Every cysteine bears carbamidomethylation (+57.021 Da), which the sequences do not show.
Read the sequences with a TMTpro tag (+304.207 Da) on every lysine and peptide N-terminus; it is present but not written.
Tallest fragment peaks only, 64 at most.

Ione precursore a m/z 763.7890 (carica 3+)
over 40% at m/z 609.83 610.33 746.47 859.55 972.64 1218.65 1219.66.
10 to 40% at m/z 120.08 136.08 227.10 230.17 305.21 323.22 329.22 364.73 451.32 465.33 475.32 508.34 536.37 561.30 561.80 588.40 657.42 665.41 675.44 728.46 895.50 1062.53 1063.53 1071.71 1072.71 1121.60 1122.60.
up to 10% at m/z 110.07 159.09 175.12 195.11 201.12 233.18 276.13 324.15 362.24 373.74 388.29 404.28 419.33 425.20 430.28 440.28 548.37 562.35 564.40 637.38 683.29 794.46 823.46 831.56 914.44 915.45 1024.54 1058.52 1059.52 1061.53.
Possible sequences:
  GIISALLVPPETEE(+14.02)AK	0.25
Fragment annotation:
internal-PP	195.11
internal-IS	201.12
internal-PE	227.10
intact tag	305.21
internal-PPE	324.15
b1	362.24
internal-PPET	425.20
y1	451.32
b2	475.32
y7^2+	561.30
y7^2+ isotope	561.80
b3	588.40
y8^2+	609.83
y8^2+ isotope	610.33
b4-18	657.42
y3	665.41
b4	675.44
b5-18	728.46
b5	746.47
y4	794.46
a6	831.56
b6	859.55
y5	895.50
b7	972.64
y6	1024.54
b8	1071.71
y7	1121.60
y7 isotope	1122.60
y8	1218.65
y8 isotope	1219.66

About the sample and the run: Sample origin: Homo sapiens. Digestion: trypsin. Spectra from Orbitrap Exploris 480, fragmentation method HCD.